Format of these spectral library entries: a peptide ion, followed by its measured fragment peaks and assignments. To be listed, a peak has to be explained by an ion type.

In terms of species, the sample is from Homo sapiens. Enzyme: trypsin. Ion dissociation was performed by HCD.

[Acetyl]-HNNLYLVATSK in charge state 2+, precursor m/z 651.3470
• 110.07		18 [imm. H]
• 129.10		28 [y1-H2O]
• 130.09		14 [y1-NH3]
• 136.08		20 [imm. Y]
• 147.11		36 [y1]
• 152.08		100 [a1]
• 180.08		18 [b1]
• 216.13		13 [y2-H2O]
• 229.09		7 [internal NN]
• 234.15		55 [y2]
• 276.11		13 [b2-H2O]
• 294.12		29 [b2]
• 335.19		48 [y3]
• 406.23		37 [y4]
• 408.16		16 [b3]
• 448.74		13 [b7(2+)]
• 505.30		17 [y5]
• 521.25		19 [b4]
• 642.34		70 [p-H2O(2+)]
• 684.31		45 [b5]
• 781.45		19 [y7]
• 797.39		68 [b6]
• 896.46		25 [b7]
• 967.50		22 [b8]
• 1008.57		25 [y9]
• 1122.62		33 [y10]
How sure: 99%

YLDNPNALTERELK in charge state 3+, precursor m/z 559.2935
• 129.10		12 [y1-H2O]
• 130.09		9 [y1-NH3]
• 136.08		100 [imm. Y]
• 147.11		21 [y1]
• 202.08		6 [internal DN-CO]
• 212.10		11 [internal NP]
• 215.14		4 [internal LT]
• 229.12		4 [internal LD]
• 230.08		8 [internal DN]
• 249.16		55 [a2]
• 260.20		7 [y2]
• 277.16		11 [b2]
• 283.14		7 [internal PNA]
• 388.22		6 [y6(2+)]
• 392.18		7 [b3]
• 396.22		5 [internal PNAL]
• 577.32		7 [y10-NH3(2+)]
• 585.83		57 [y10(2+)]
• 634.34		7 [y11-NH3(2+)]
• 642.85		16 [y11(2+)]
• 674.38		5 [y5]
• 691.36		3 [y12-H2O(2+)]
• 691.85		13 [y12-NH3(2+)]
• 700.36		29 [y12(2+)]
• 748.40		5 [y13-NH3(2+)]
• 756.90		19 [y13(2+)]
• 775.43		18 [y6]
• 888.52		13 [y7]
• 959.55		11 [y8]
• 1073.60		9 [y9]
• 1153.62		3 [y10-NH3]
• 1170.65		12 [y10]
How sure: 99%